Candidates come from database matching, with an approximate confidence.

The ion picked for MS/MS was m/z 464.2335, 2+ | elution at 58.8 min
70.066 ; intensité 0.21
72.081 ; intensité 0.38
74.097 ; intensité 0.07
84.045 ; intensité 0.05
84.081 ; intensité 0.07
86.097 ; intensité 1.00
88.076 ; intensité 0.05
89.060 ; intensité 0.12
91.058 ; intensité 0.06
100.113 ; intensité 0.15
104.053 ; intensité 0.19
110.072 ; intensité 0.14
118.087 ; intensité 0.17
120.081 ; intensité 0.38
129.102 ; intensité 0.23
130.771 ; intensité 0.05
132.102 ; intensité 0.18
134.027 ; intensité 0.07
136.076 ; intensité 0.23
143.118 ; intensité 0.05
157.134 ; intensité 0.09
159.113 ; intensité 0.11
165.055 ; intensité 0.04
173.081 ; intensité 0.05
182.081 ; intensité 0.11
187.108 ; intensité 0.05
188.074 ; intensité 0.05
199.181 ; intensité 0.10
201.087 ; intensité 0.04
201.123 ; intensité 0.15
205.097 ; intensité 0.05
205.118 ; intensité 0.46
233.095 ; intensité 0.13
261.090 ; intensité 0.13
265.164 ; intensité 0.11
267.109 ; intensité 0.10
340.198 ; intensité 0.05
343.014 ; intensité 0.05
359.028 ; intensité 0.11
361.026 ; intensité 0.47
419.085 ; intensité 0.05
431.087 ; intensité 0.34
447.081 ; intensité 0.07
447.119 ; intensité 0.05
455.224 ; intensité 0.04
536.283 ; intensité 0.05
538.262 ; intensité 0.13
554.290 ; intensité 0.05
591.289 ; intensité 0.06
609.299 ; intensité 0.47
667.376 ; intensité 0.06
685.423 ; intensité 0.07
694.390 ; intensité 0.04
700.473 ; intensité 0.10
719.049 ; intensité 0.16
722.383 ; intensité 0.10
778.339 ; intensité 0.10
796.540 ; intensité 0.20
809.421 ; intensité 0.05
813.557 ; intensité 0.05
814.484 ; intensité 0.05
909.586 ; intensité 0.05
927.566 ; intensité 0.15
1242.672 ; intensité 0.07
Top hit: MEIVDHAL
Confidence: very high
Mods: none; Theoretical neutral mass: 926.4532 Da; Mass error: -0.8 ppm; Backbone bonds with an ion: 5 of 7; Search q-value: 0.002; From protein: Catenin delta-1 (CTNND1, O60716); Residues: 487-494; Taxon: Homo sapiens
Fragment ions:
132.102 → y1
340.198 → y3
455.224 → y4
554.290 → y5
667.376 → y6
261.090 → b2
536.283 → y5-H2O
233.095 → a2
72.081 → Imm-V
84.045 → Imm-E-H2O
86.097 → Imm-L/I
104.053 → Imm-M
110.072 → Imm-H

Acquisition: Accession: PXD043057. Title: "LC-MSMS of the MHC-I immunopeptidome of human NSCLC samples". The sample under study is from Homo sapiens. Recorded for this sample: material: lung tumor tissue; clinical group: non-small cell lung carcinoma; extract: MHC class I immunoprecipitation (W6/32), eluted peptides. No protease was added before measurement. Instrument: orbitrap.